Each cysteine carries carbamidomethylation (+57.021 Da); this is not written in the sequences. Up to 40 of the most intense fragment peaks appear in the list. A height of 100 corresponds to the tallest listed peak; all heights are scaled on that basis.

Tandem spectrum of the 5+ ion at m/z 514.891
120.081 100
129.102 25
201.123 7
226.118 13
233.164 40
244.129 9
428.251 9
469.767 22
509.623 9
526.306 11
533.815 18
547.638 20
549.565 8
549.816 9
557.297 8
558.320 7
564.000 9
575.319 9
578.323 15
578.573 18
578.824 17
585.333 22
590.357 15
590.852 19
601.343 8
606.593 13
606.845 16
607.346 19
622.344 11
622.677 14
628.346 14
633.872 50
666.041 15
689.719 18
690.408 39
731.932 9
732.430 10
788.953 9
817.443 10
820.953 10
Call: FLDKALELNM(ox)LSLKGHRSVGGIR (0.99)
Modifications: oxidation on M10
Elemental formula: C113H192N34O32S
Share of listed intensity explained: 63%
Backbone bonds with an ion: 11 of 22
Protein match: Phosphoserine aminotransferase (PSAT1, Q9Y617)
Residues: 320-342
Observed mass: 2569.419 Da
Residues whose order the peaks leave open: F1-K4, G15-R23
Matched peaks: immonium F (120.081), int(LS) (201.123), a2 (233.164), b4-NH3 2+ (244.129), int(LDKA) (428.251), y9 2+ (469.767), y14 3+ (509.623), y10 2+ (533.815), y15 3+ (547.638), b5 (575.319), y16 3+ (585.333), y11 2+ (590.357), y17 3+ (628.346), y12 2+ (633.872), y18 3+ (666.041), y19 3+ (689.719), y13 2+ (690.408), y15-CH4SO 2+ (788.953), b7 (817.443), y15 2+ (820.953)

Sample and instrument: Species: Homo sapiens. Cleaved with trypsin. Fragmented by HCD.